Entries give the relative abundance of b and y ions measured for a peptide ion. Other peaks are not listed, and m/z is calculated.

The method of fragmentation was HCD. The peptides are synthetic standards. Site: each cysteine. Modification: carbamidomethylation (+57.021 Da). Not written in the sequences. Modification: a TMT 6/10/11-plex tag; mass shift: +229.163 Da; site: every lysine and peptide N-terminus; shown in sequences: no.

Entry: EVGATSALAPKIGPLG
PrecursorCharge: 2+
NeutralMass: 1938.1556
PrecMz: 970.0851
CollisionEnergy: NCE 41
peak_mz: [189.123,286.176,343.198,359.213,458.281,515.303,586.340,687.387,742.448,774.419,798.990,813.540,845.457,910.592,958.541,981.629,1029.578,1094.714,1165.751,1252.783,1353.830]
I: [10,80,50,1000,310,310,280,170,290,240,50,50,390,370,330,70,280,20,10,20,10]
annotation: ["y(2)","y(3)","y(4)","b(1)","b(2)","b(3)","b(4)","b(5)","b(11)++","b(6)","b(12)++","y(6)","b(7)","y(7)","b(8)","y(8)","b(9)","y(9)","y(10)","y(11)","y(12)"]

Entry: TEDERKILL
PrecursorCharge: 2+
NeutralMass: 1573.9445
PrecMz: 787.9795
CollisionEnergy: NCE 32
peak_mz: [331.218,436.318,460.260,500.839,558.353,575.287,609.348,622.874,665.890,704.330,715.528,722.432,860.431,871.629,1000.672,1115.699,1244.741]
I: [90,190,110,970,270,970,260,70,570,140,130,1000,70,200,750,80,60]
annotation: ["b(1)","y(5)++","b(2)","y(6)++","y(7)++","b(3)","b(6)++","y(8)++","b(7)++","b(4)","y(4)","b(8)++","b(5)","y(5)","y(6)","y(7)","y(8)"]

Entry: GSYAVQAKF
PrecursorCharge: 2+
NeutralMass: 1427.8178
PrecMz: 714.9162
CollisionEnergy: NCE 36
peak_mz: [287.192,374.224,523.344,537.287,594.381,608.324,632.377,707.393,722.440,821.508,835.451,892.545,906.488,1055.609,1142.641]
I: [190,350,330,490,370,1000,240,680,380,200,520,150,220,70,50]
annotation: ["b(1)","b(2)","y(2)","b(3)","y(3)","b(4)","b(8)++","b(5)","y(4)","y(5)","b(6)","y(6)","b(7)","y(7)","y(8)"]

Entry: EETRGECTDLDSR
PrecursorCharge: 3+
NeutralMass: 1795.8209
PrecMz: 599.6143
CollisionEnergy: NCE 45
peak_mz: [175.119,262.151,359.213,373.206,377.178,466.238,488.255,490.262,546.253,589.303,596.777,605.289,654.290,655.294,706.337,710.832,768.346,866.367,1052.431,1307.573]
I: [220,1000,110,30,30,50,130,90,20,60,20,50,210,50,40,10,40,40,50,20]
annotation: ["y(1)","y(2)","b(1)","b(4)++","y(3)","b(6)++","b(2)","y(4)","b(7)++","b(3)","b(8)++","y(5)","b(9)++","y(11)++","y(6)","b(10)++","b(11)++","y(7)","y(9)","b(9)"]

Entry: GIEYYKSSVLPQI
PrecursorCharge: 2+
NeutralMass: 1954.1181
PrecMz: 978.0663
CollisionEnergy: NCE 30
peak_mz: [260.160,287.192,357.213,400.276,470.297,529.318,606.855,650.371,692.382,693.887,743.430,799.963,848.490,855.445,912.519,1386.767,1485.835,1598.919]
I: [20,10,610,50,110,80,40,20,30,140,520,1000,50,20,150,20,40,100]
annotation: ["y(2)","b(1)","y(3)","b(2)","y(4)","b(3)","b(6)++","b(7)++","b(4)","b(8)++","y(7)","b(10)++","b(11)++","b(5)","b(12)++","b(8)","b(9)","b(10)"]

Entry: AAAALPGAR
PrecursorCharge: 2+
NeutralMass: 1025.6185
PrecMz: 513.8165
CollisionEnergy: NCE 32
peak_mz: [175.119,301.207,372.244,400.230,443.282,513.314,514.319,584.352,627.403,655.389,726.426,781.477,852.514]
I: [80,50,30,40,50,120,1000,20,200,40,70,30,30]
annotation: ["y(1)","b(1)","b(2)","y(4)","b(3)","y(5)","b(4)","y(6)","b(5)","y(7)","y(8)","b(7)","b(8)"]

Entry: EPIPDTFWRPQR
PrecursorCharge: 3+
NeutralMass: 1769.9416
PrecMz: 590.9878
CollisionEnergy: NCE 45
peak_mz: [175.119,200.619,303.178,359.213,371.709,400.230,445.243,456.266,495.767,553.281,569.350,601.807,658.349,706.875,781.429,882.477,889.479,990.527,1202.607]
I: [650,20,30,1000,40,460,40,560,350,30,470,150,20,40,190,40,30,50,50]
annotation: ["y(1)","y(3)++","y(2)","b(1)","y(5)++","y(3)","y(6)++","b(2)","y(7)++","y(8)++","b(3)","y(9)++","y(10)++","y(11)++","b(5)","b(6)","y(6)","y(7)","y(9)"]

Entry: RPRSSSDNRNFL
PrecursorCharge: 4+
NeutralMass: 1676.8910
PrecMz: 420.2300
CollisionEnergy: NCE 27
peak_mz: [132.102,193.639,242.824,271.835,279.170,300.845,339.188,377.202,429.236,467.250,508.278,516.273,549.314,646.821,663.357]
I: [160,40,20,10,60,20,410,40,120,1000,140,840,30,30,90]
annotation: ["y(1)","b(1)++","b(4)+++","b(5)+++","y(2)","b(6)+++","b(7)+++","b(8)+++","b(9)+++","b(10)+++","b(7)++","b(11)+++","y(4)","y(11)++","y(5)"]

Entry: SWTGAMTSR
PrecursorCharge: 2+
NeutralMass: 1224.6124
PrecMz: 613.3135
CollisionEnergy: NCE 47
peak_mz: [175.119,262.151,317.202,363.199,494.239,503.282,565.276,604.329,622.298,661.351,723.345,732.388,863.428,909.425]
I: [1000,190,680,100,60,230,50,200,130,710,110,450,60,40]
annotation: ["y(1)","y(2)","b(1)","y(3)","y(4)","b(2)","y(5)","b(3)","y(6)","b(4)","y(7)","b(5)","b(6)","y(8)"]

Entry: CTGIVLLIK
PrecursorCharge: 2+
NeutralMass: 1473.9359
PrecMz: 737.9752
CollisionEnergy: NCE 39
peak_mz: [376.276,390.201,489.360,491.249,548.270,602.444,661.354,715.528,760.422,814.596,873.507,927.680,984.702,986.591,1085.750,1099.675]
I: [1000,470,480,190,370,380,630,370,660,250,500,40,100,360,90,150]
annotation: ["y(1)","b(1)","y(2)","b(2)","b(3)","y(3)","b(4)","y(4)","b(5)","y(5)","b(6)","y(6)","y(7)","b(7)","y(8)","b(8)"]

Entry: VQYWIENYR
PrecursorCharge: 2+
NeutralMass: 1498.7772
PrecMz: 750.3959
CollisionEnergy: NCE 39
peak_mz: [175.119,329.239,338.182,452.225,457.297,581.268,620.361,694.352,806.440,880.431,919.524,1043.495,1048.567,1162.609,1171.553,1325.673]
I: [860,960,250,630,1000,190,950,210,760,260,290,230,210,120,340,80]
annotation: ["y(1)","b(1)","y(2)","y(3)","b(2)","y(4)","b(3)","y(5)","b(4)","y(6)","b(5)","y(7)","b(6)","b(7)","y(8)","b(8)"]

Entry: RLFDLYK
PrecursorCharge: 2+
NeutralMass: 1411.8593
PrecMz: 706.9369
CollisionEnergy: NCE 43
peak_mz: [376.276,381.229,384.229,386.271,499.355,539.339,646.424,652.423,761.451,767.450,874.535,914.518,1027.603,1037.598]
I: [580,130,30,580,60,300,150,450,1000,110,40,60,60,40]
annotation: ["y(1)","b(4)++","y(4)++","b(1)","b(2)","y(2)","b(3)","y(3)","b(4)","y(4)","b(5)","y(5)","y(6)","b(6)"]